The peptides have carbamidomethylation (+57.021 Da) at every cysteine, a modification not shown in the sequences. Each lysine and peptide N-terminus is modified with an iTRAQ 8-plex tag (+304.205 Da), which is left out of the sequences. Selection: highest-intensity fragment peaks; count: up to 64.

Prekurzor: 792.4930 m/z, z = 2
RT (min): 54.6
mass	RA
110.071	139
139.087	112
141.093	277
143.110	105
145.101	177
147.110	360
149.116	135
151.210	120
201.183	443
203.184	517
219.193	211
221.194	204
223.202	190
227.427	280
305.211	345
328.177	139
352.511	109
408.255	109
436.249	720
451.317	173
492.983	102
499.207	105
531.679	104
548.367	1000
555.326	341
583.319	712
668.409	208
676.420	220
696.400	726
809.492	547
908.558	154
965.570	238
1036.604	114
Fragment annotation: y1 +K at 451.317, y2 +P at 548.367, y4 +GA at 676.420, b1 +M at 436.249, b2 +F at 583.319, b3 +L at 696.400, b4 +L at 809.492, b5 +V at 908.558, b6 +G at 965.570, b7 +A at 1036.604, a1 at 408.255, a2 at 555.326, a3 at 668.409, intact tag at 305.211
Top hit: MFLLVGAPK (confidence 0.99)
Modifications: only the fixed ones
Calculated mass: 1582.9730 Da
Precursor error: -1.0 ppm

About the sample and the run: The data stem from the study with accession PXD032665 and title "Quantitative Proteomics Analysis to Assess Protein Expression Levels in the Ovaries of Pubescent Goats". The sample was prepared from Capra hircus. Sample details: strain: Anhui white goat; material: ovary; itraq mix: prepubertal and pubertal ovaries. Protease used: trypsin. The mass spectrometer was Q Exactive HF.